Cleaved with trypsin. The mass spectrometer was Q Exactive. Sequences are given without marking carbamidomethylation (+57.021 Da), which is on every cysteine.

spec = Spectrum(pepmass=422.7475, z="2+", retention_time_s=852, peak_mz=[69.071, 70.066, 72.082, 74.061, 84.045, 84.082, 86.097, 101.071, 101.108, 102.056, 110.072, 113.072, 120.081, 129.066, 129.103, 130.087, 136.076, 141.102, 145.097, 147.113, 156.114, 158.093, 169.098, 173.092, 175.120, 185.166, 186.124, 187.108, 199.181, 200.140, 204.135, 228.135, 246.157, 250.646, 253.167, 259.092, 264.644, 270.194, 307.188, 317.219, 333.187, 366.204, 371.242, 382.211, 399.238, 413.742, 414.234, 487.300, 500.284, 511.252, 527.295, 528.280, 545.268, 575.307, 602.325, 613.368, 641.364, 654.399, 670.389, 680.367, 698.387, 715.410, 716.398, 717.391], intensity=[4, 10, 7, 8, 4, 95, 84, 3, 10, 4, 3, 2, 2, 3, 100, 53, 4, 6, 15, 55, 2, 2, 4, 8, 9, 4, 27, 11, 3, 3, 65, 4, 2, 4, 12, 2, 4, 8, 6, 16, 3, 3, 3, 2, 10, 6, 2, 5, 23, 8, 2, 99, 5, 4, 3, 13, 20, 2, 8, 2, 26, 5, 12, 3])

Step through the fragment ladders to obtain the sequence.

Precursor m/z 422.7475 at 2+ works out to 843.480 Da neutral mass.

Beginning at water plus a proton (19.018), read the y ions from the C-terminus:
y1 147.113: +128.095 = K
y2 204.135: +57.022 = G
y3 317.219: +113.084 = L/I
y5 575.307: +258.088 = perhaps E + E
From: last y ion; to: whole peptide (MH+); difference: 269.18 = a gap consistent with L/I + R

b ions read from the N-terminal end; the starting point is a proton (1.007):
b2 270.194: +269.187 = a gap consistent with L/I + R
b3 399.238: +129.044 = E
b4 528.280: +129.042 = E
b5 641.364: +113.084 = L/I
b6 698.387: +57.023 = G
Delta (MH+ - H2O - last b): 128.09 = K

These singly charged ions give only part of the sequence: (269.187 Da)EELGK. Each L may be isoleucine.

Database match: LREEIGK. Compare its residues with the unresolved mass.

The gap of 269.187 is LR, calculated 269.185.
Calculated mass 843.481 Da; observed 843.480 Da.

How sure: high
Assigned peaks: 84.045 -> imm. E-H2O | 84.082 -> imm. K-NH3 | 86.097 -> imm. L/I | 101.108 -> imm. K | 102.056 -> imm. E | 129.103 -> y1-H2O | 130.087 -> y1-NH3 | 147.113 -> y1 | 186.124 -> y2-H2O | 187.108 -> y2-NH3 | 204.135 -> y2 | 253.167 -> b2-NH3 | 259.092 -> int. EE | 264.644 -> b4++ | 270.194 -> b2 | 317.219 -> y3 | 366.204 -> y6++ | 371.242 -> a3 | 382.211 -> b3-NH3 | 399.238 -> b3 | 413.742 -> precursor-H2O++ | 414.234 -> precursor-NH3++ | 500.284 -> a4 | 511.252 -> b4-NH3 | 528.280 -> b4 | 575.307 -> y5 | 613.368 -> a5 | 641.364 -> b5 | 670.389 -> a6 | 698.387 -> b6